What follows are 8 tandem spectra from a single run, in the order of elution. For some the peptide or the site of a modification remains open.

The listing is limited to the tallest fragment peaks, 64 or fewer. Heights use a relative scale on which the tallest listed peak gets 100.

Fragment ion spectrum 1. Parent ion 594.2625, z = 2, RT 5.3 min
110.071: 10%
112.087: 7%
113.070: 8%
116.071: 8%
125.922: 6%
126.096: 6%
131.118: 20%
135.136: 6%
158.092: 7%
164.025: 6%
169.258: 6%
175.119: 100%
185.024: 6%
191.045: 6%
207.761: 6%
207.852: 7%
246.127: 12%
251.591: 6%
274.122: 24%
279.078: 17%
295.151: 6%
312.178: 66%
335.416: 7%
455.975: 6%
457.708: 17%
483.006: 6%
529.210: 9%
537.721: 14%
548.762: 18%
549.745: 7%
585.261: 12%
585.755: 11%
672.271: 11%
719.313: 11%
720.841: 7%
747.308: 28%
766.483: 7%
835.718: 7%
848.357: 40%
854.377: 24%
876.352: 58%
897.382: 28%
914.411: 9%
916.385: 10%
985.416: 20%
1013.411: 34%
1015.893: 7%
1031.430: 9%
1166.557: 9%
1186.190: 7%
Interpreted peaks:
y1 +R: 175.119
y2 +H: 312.178
y7: 914.411
y7^2: 457.708
y8^2 +C[Carbamidomethyl]: 537.721
b2 +IC[Carbamidomethyl]: 274.122
b6: 747.308
b7 +E: 876.352
b8 +H: 1013.411
y1-NH3: 158.092
y2-NH3: 295.151
y5-NH3: 672.271
y7-NH3: 897.382
y8-NH3^2: 529.210
a2: 246.127
a6: 719.313
a7: 848.357
a8: 985.416
precursor-H2O^2: 585.261
precursor-NH3^2: 585.755
imm. H: 110.071
imm. R-NH3: 112.087
Match: IC[Carbamidomethyl]PQPEEHR with a sodium ion in place of a proton (+21.982 Da) (unlocalised)
Estimated probability: 0.90

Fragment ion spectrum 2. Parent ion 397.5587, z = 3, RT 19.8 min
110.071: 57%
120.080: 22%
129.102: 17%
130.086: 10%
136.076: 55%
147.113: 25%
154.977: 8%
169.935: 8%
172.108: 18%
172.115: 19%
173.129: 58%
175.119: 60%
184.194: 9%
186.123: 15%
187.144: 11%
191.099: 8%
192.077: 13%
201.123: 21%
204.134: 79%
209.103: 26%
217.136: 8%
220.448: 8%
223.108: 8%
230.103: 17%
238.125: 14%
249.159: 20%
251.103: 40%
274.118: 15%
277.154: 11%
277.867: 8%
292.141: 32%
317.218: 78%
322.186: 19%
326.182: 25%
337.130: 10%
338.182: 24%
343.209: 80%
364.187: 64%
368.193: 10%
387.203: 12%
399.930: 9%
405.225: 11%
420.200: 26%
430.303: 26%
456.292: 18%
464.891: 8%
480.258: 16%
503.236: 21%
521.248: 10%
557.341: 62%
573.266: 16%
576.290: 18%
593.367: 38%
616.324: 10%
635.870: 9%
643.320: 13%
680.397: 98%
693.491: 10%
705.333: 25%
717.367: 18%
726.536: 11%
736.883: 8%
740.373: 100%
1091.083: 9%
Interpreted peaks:
y1 +R: 175.119
y3 +PA: 343.209
y3^2: 172.108
y4 +I: 456.292
y5 +T: 557.341
b2 +[Delta:H(2)C(2)]-HQ: 292.141
b3 +Q: 420.200
b4 +T: 521.248
b6^2 +IT: 368.193
y3-NH3: 326.182
b4-H2O: 503.236
b5-H2O: 616.324
b6-H2O: 717.367
imm. H: 110.071
Match: [Delta:H(2)C(2)]-HQQTITIPAR
Estimated probability: 0.70

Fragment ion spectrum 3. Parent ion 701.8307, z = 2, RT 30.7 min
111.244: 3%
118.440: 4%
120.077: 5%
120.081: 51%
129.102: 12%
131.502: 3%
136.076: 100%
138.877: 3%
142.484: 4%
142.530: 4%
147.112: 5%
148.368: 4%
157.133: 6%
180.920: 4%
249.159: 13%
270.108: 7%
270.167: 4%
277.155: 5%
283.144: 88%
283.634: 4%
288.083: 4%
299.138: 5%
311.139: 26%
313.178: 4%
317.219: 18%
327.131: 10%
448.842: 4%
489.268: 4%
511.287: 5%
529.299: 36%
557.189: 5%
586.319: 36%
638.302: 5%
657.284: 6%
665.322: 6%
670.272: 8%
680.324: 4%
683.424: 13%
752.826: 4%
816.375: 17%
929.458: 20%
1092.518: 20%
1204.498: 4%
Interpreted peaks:
y1 +K: 147.112
y3 +GL: 317.219
y4 +D[Carbamidomethyl]: 489.268
y5 +P: 586.319
y7 +DD: 816.375
y8 +I: 929.458
y9 +Y: 1092.518
b2 +FY: 311.139
y1-H2O: 129.102
a2: 283.144
internal YI-CO: 249.159
internal PD[Carbamidomethyl]: 270.108
internal YI: 277.155
internal YY-CO: 299.138
internal YY: 327.131
imm. F: 120.081
imm. Y: 136.076
Match: FYYIDDPD[Carbamidomethyl]GLK
Estimated probability: 0.35
Could also be: FYYIDD[Carbamidomethyl]PDGLK (confidence 0.20); FYYID[Carbamidomethyl]DPDGLK (confidence 0.20)
Positional isomers that this scan does not fully resolve.

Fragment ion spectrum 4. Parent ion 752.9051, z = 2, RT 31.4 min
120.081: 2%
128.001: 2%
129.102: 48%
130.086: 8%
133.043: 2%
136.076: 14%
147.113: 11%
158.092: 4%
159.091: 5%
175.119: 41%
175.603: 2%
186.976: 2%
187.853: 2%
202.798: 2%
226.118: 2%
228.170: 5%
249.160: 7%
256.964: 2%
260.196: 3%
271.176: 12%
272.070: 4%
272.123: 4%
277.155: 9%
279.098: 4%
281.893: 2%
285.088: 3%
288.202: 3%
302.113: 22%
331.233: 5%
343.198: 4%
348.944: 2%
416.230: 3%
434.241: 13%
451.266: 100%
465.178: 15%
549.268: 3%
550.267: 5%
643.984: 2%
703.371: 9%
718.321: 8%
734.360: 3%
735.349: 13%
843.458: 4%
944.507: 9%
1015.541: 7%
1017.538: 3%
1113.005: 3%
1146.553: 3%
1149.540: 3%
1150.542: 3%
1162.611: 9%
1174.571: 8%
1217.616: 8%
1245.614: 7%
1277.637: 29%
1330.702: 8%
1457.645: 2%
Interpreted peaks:
y1 +K: 147.113
y2 +I: 260.196
y3 +A: 331.233
y7: 843.458
y8 +T: 944.507
y9 +A: 1015.541
y10 +F: 1162.611
y11 +D: 1277.637
y12^2 +K: 703.371
b2 +VK: 228.170
b3 +D: 343.198
b10: 1174.571
b11 +A: 1245.614
y1-H2O: 129.102
y1-NH3: 130.086
a11: 1217.616
imm. F: 120.081
imm. Y: 136.076
Match: VKDFATVYVEAIK and a sodium ion in place of a proton (+21.982 Da), position not fixed by the fragments
Estimated probability: 0.90

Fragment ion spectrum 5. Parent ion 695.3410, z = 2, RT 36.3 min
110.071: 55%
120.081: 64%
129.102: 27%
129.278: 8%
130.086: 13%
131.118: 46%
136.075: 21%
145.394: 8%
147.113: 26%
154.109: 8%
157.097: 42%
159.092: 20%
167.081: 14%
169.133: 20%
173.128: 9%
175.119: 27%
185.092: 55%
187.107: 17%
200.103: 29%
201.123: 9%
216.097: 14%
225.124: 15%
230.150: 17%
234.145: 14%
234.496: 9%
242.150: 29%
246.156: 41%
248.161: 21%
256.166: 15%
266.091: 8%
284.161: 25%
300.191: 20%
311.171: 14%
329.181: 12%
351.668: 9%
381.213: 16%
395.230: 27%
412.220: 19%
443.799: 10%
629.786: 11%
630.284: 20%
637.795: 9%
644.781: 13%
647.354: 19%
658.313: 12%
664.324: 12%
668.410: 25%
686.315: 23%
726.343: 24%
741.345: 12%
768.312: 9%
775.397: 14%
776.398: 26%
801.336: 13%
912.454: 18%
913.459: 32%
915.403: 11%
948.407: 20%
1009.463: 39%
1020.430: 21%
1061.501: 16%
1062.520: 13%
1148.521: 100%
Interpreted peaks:
y1 +K: 147.113
y2 +S: 234.145
y3 +F: 381.213
y6 +APD: 664.324
y7 +D[Cation:Na]: 801.336
y8 +F: 948.407
y9 +L: 1061.501
y10 +S: 1148.521
b2 +LQ: 242.150
b3 +S: 329.181
b6 +LFD[Cation:Na]: 726.343
b9 +APD: 1009.463
y1-H2O: 129.102
y1-NH3: 130.086
y11-H2O^2: 629.786
y11-NH3^2: 630.284
b2-NH3: 225.124
b3-H2O: 311.171
imm. F: 120.081
Match: LQSLFDAPDFSK and a sodium ion in place of a proton (+21.982 Da), position not fixed by the fragments
Estimated probability: 0.90

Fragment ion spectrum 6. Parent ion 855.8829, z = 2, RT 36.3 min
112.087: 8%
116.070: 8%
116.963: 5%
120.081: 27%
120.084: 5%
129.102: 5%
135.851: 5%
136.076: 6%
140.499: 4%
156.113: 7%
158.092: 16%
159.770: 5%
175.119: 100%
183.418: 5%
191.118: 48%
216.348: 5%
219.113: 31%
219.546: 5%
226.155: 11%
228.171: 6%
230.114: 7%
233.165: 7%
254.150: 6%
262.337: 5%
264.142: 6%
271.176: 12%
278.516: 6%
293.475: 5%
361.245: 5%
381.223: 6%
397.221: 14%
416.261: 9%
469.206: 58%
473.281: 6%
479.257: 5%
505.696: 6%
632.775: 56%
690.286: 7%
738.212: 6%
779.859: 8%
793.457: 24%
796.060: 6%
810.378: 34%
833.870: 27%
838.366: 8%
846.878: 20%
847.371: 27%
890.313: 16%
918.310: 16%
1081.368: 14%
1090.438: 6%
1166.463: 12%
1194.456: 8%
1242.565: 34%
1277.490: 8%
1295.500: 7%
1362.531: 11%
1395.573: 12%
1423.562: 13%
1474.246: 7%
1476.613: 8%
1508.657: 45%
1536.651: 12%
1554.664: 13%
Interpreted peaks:
y1 +R: 175.119
y3 +QL: 416.261
y6 +YIT: 793.457
y9 +C[Carbamidomethyl]C[Carbamidomethyl]E: 1242.565
y10^2 +D[Cation:Na]: 690.286
b2 +AF: 219.113
b4 +LD[Cation:Na]: 469.206
b7 +C[Carbamidomethyl]C[Carbamidomethyl]E: 918.310
b8 +Y: 1081.368
b9 +I: 1194.456
b10 +T: 1295.500
b11 +Q: 1423.562
b12 +L: 1536.651
y1-NH3: 158.092
y2-NH3: 271.176
y10-NH3: 1362.531
b10-H2O: 1277.490
a2: 191.118
a7: 890.313
a9: 1166.463
a11: 1395.573
a12: 1508.657
precursor-H2O^2: 846.878
precursor-NH3^2: 847.371
internal TQ: 230.114
imm. R-NH3: 112.087
imm. F: 120.081
imm. Y: 136.076
Match: AFLDC[Carbamidomethyl]C[Carbamidomethyl]EYITQLR with a sodium ion in place of a proton (+21.982 Da); the site is not settled
Estimated probability: 0.90

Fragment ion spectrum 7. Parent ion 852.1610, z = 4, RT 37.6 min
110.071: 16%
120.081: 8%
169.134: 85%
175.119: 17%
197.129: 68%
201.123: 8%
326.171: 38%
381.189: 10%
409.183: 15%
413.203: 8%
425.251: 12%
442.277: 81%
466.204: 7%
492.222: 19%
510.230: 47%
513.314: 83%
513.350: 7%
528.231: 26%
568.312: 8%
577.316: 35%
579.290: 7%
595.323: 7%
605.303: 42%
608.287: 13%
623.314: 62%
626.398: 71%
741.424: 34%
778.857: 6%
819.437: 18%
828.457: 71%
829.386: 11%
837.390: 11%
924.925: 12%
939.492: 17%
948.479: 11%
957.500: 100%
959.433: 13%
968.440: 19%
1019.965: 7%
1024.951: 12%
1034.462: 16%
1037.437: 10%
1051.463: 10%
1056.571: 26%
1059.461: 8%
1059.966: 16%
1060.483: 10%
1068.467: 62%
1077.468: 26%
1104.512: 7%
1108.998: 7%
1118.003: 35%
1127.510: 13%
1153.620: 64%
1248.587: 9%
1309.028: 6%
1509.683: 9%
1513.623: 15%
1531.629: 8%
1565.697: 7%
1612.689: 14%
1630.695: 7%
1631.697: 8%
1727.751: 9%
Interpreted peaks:
y1 +R: 175.119
y4 +PVA: 442.277
y5 +A: 513.314
y6 +I: 626.398
y7 +D: 741.424
y8 +S: 828.457
y9 +E: 957.500
y10 +V: 1056.571
y11 +P: 1153.620
y11^2: 577.316
b4: 409.183
b5 +T: 510.230
b6 +L: 623.314
b8 +PV: 819.437
b9 +E: 948.479
b12 +QGD: 1248.587
b17^2: 924.925
b18^2 +S: 968.440
b20^2 +MS: 1077.468
y4-NH3: 425.251
y9-H2O: 939.492
y11-H2O^2: 568.312
b5-H2O: 492.222
b6-H2O: 605.303
b18-H2O^2: 959.433
b19-H2O^2: 1024.951
b20-H2O^2: 1068.467
b21-H2O^2: 1118.003
a4: 381.189
a6: 595.323
internal PV-CO: 169.134
internal PV: 197.129
internal PVE: 326.171
internal PVES: 413.203
internal PVESD: 528.231
imm. H: 110.071
imm. F: 120.081
Match: [Delta:H(2)C(2)]-SGTHTLPVEQGDMQGHFSMSVPVESDIAPVAR
Estimated probability: 0.85

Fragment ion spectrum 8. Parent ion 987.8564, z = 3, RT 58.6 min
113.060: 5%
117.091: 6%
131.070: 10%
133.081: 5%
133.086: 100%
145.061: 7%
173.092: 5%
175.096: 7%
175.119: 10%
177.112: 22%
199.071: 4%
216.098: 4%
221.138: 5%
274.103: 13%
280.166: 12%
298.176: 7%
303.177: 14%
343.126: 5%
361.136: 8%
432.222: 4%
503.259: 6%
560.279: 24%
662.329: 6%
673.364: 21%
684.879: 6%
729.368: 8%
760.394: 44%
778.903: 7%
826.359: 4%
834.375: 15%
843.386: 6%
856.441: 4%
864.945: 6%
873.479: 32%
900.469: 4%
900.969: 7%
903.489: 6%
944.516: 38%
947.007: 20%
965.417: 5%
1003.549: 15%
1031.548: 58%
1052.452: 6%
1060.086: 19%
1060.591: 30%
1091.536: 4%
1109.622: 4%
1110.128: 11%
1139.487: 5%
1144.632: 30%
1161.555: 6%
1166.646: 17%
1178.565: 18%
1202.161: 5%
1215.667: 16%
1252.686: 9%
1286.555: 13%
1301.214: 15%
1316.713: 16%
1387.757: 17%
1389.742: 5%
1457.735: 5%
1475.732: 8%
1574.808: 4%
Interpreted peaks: none made
Match: unassigned

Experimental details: The sample derives from Homo sapiens. Digested with trypsin. Measurements were performed with Q Exactive as the instrument.